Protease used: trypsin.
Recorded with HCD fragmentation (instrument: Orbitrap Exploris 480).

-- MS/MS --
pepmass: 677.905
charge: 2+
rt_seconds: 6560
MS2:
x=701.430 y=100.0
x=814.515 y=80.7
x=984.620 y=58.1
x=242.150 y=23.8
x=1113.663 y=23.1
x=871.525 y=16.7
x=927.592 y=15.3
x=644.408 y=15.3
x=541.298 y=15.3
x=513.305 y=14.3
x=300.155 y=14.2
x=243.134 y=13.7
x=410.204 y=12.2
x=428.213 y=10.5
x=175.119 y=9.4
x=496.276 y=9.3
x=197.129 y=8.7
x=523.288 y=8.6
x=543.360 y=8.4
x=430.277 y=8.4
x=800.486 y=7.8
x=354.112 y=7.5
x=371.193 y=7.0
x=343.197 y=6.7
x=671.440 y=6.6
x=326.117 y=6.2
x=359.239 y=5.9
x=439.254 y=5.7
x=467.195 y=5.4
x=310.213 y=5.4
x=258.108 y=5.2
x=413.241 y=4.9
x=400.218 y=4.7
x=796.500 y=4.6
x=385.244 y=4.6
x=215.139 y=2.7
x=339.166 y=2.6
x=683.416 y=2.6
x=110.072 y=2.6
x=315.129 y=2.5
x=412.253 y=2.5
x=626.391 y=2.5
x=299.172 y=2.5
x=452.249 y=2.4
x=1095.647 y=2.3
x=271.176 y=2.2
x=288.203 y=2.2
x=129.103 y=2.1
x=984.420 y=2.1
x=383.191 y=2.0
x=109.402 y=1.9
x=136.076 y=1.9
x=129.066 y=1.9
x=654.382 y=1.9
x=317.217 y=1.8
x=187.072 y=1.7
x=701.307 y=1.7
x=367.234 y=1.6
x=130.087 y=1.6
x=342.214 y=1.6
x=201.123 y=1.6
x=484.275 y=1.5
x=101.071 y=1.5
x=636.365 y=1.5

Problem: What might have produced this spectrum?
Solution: GALEGLIGTLAALR
P(correct): 0.99
Also possible: n/a

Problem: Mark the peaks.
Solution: a2 = 101.071 | b2 = 129.066 | y1 = 175.119 | internal-EG = 187.072 | internal-TL-H2O = 197.129 | internal-TL = 215.139 | b3 = 242.150 | internal-LE = 243.134 | y2-NH3 = 271.176 | y2 = 288.203 | internal-LEG = 300.155 | y3-NH3 = 342.214 | a4 = 343.197 | y3 = 359.239 | b4 = 371.193 | internal-LIGT = 385.244 | a5 = 400.218 | b5-H2O = 410.204 | internal-LEGL = 413.241 | b5 = 428.213 | y4 = 430.277 | a6 = 513.305 | b6-H2O = 523.288 | b6 = 541.298 | y5 = 543.360 | a7 = 626.391 | b7-H2O = 636.365 | y6 = 644.408 | b7 = 654.382 | y7-H2O = 683.416 | y7 = 701.430 | y8-H2O = 796.500 | y8 = 814.515 | y9 = 927.592 | y10 = 984.620 | y11-H2O = 1095.647 | y11 = 1113.663

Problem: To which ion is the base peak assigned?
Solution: The signal at m/z 701.430 corresponds to y7, namely the last 7 residues (GTLAALR), charge 1+.

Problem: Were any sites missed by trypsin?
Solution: None were missed.

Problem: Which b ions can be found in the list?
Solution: b2, b3, b4, b5, b6 and b7.

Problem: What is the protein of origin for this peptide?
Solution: Transcriptional regulator, GntR family (Pden_4617, A1BAY6), residues 96 to 109.